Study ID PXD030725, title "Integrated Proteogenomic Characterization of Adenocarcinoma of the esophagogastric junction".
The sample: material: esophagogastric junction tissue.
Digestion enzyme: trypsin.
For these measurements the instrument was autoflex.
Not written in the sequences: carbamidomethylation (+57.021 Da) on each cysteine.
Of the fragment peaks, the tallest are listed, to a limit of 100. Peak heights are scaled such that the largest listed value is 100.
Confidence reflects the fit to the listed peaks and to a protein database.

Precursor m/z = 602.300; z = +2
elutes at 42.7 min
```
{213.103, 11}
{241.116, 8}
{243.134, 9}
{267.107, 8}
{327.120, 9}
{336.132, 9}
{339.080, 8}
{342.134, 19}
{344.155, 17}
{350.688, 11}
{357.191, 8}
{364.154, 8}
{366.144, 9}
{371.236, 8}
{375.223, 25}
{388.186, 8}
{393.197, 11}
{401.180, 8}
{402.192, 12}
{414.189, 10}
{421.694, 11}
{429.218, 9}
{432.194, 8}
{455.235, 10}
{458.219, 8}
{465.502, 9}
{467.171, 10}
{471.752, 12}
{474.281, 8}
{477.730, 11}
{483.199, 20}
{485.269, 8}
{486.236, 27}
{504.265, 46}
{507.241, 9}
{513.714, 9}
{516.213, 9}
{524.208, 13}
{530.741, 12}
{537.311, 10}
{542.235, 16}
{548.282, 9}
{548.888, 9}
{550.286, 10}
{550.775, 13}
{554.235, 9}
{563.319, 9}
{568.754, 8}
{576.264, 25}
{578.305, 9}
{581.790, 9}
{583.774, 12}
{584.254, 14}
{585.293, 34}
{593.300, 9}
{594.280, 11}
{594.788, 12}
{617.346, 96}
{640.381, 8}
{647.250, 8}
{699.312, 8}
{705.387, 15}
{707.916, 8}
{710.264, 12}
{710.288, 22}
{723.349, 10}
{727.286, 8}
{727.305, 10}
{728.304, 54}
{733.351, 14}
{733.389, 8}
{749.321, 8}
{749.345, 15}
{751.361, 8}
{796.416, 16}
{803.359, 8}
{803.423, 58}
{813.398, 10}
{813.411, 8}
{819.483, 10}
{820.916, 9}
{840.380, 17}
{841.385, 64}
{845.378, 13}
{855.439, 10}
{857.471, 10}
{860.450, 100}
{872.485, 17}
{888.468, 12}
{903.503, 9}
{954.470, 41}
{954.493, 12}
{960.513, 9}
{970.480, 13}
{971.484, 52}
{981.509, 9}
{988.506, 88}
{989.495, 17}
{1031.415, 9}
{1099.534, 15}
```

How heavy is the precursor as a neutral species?
By the relation M = (m/z − 1.00728) × 2, M is 1202.585 Da.

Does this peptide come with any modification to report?
No modification to report.

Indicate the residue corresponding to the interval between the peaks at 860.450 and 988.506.
Peak-to-peak difference 128.056; matches glutamine (Q), residue mass 128.059.

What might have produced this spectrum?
{"SQQGWLEIDK": "secure"}

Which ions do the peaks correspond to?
{"344.155": "b3", "357.191": "internal GWL", "375.223": "y3", "401.180": "b4", "486.236": "internal GWLE", "504.265": "y4", "593.300": "prec-H2O²⁺", "617.346": "y5", "803.423": "y6", "860.450": "y7", "971.484": "y8-NH3", "988.506": "y8", "1099.534": "y9-NH3"}

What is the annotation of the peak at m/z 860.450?
m/z 860.450: y7, the last 7 residues (GWLEIDK), charge 1+.

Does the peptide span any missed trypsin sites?
No, none.

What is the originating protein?
Phosphatidate cytidylyltransferase, mitochondrial (TAMM41, Q96BW9), residues 230 to 239.